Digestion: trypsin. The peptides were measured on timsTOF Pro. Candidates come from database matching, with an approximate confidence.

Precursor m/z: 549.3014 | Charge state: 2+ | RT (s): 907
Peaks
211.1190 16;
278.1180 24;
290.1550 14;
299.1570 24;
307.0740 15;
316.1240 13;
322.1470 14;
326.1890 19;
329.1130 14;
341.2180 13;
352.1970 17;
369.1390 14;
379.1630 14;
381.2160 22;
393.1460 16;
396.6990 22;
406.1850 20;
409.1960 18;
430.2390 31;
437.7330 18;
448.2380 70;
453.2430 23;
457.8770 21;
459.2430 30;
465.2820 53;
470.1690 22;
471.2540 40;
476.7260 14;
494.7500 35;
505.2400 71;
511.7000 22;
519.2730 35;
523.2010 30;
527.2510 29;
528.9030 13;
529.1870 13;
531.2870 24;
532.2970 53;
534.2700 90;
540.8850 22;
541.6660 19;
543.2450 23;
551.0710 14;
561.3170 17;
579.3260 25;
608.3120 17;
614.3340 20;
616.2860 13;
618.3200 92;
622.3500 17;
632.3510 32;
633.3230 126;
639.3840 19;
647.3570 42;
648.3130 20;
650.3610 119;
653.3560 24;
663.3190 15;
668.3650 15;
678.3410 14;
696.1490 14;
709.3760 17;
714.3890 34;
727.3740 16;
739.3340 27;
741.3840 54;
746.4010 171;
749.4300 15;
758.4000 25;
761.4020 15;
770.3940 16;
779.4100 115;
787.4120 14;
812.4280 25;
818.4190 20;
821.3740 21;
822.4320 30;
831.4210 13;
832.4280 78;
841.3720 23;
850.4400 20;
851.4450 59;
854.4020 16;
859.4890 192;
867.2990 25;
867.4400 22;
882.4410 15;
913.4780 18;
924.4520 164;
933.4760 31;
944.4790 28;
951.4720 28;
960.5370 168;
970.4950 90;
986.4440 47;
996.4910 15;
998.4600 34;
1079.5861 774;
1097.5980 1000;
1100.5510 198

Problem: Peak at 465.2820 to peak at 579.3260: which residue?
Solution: The gap amounts to 114.0440; the matching residue is asparagine (N) at residue mass 114.0429.

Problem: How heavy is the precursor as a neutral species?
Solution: 1096.588 Da. Working: subtract the proton mass 1.00728 from the m/z, then multiply by 2.

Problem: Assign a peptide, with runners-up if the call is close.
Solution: HTLINAEATK
Match confidence: secure

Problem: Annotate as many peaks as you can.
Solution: 211.1190 a2+ | 341.2180 int LIN | 352.1970 b3+ | 448.2380 y4+ | 465.2820 b4+ | 519.2730 y5+ | 561.3170 b5-H2O+ | 579.3260 b5+ | 616.2860 y6-NH3+ | 632.3510 b6-H2O+ | 633.3230 y6+ | 650.3610 b6+ | 746.4010 y7+ | 761.4020 b7-H2O+ | 779.4100 b7+ | 832.4280 b8-H2O+ | 850.4400 b8+ | 859.4890 y8+ | 933.4760 b9-H2O+ | 951.4720 b9+ | 960.5370 y9+ | 1097.5980 precursor+

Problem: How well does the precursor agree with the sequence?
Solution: m/z calculated: 549.3011. Resulting error: +0.5 ppm.

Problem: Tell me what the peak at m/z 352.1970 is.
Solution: The peak at m/z 352.1970 comes from b3+, that is, the first 3 residues (HTL), charge 1+.

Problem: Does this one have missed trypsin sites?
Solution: Zero.